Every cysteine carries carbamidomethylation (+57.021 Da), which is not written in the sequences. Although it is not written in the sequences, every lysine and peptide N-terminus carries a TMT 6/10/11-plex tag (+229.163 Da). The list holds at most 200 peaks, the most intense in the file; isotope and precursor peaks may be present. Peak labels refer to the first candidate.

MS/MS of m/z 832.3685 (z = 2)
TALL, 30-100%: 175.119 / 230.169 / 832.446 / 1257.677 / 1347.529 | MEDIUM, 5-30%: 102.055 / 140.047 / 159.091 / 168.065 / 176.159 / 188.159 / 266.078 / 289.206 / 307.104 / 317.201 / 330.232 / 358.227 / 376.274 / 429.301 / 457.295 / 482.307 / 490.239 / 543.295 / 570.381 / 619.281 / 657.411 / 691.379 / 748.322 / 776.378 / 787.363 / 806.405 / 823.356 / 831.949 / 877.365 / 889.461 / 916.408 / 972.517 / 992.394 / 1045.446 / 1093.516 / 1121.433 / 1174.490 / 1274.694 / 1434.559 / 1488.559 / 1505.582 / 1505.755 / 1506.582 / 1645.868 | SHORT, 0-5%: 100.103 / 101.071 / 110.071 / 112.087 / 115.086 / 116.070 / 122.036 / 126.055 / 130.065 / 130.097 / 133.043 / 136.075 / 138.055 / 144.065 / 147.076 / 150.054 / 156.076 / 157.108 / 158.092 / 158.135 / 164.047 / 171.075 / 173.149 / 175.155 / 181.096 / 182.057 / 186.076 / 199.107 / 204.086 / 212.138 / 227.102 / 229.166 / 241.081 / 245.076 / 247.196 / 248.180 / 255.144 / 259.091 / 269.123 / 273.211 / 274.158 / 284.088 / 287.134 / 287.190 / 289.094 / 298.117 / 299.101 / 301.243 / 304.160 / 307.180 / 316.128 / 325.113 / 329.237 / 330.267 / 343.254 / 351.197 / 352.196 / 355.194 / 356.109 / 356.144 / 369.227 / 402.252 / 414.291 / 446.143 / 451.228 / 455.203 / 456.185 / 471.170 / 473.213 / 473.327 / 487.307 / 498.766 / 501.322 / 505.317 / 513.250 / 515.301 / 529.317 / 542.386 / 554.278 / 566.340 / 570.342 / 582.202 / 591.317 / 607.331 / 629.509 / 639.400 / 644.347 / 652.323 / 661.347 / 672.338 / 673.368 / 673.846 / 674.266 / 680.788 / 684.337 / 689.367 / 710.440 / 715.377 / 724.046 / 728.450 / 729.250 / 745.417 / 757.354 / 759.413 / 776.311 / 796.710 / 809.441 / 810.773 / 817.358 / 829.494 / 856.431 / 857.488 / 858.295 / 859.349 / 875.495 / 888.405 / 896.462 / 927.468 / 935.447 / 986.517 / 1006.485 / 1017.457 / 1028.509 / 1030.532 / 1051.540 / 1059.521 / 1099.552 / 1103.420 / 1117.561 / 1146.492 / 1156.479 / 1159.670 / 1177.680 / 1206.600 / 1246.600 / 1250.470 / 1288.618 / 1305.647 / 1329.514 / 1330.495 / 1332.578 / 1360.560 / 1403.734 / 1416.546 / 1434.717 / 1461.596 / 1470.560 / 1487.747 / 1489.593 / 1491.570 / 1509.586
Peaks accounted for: whole tag (230.169), y10 (1347.529), y1 (175.119), b1 (317.201), y6 (877.365), a1 (289.206), imm(W) (159.091), b8 (1174.490), b5 (787.363), y3 (490.239), y4 (619.281), precursor-H2O^2 (823.356), b7 (1045.446), b6 (916.408), y5 (748.322), imm(E) (102.055), y7 (992.394), y8 (1121.433), b3 (543.295), b4 (672.338), a8 (1146.492), y3-NH3 (473.213), y1-NH3 (158.092), a7 (1017.457), imm(R-NH3) (112.087), y9 (1250.470), b9 (1360.560), y2-NH3 (287.134), y6-H2O (859.349), int(PEE) (356.144), y8-H2O (1103.420), y10^2 (674.266), a9 (1332.578), y2 (304.160), y1-H2O (157.108), a3 (515.301), int(PEED) (471.170), b8-H2O (1156.479), y10-NH3 (1330.495), a4 (644.347), int(PEEDEE) (729.250), y10-H2O (1329.514)
ID: SPEEDEEEWER
Reliability: 0.99
Elemental formula: C67[13C]4H103N16[15N]O29; Mass error: +0.7 ppm; Explained intensity: 33%; Backbone bonds with an ion: 10 of 10; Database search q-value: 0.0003; Protein match: J domain-containing protein (NEMVEDRAFT_v1g88731, A7RPA9); Location: 588-598; Taxon: Nematostella vectensis; Precursor neutral mass: 1662.722 Da

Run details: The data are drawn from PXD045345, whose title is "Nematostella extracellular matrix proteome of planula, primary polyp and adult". The biological material was derived from Nematostella vectensis. Recorded for this sample: material: decellularized mesoglea (extracellular matrix). The digestion used trypsin. Instrument | Q Exactive.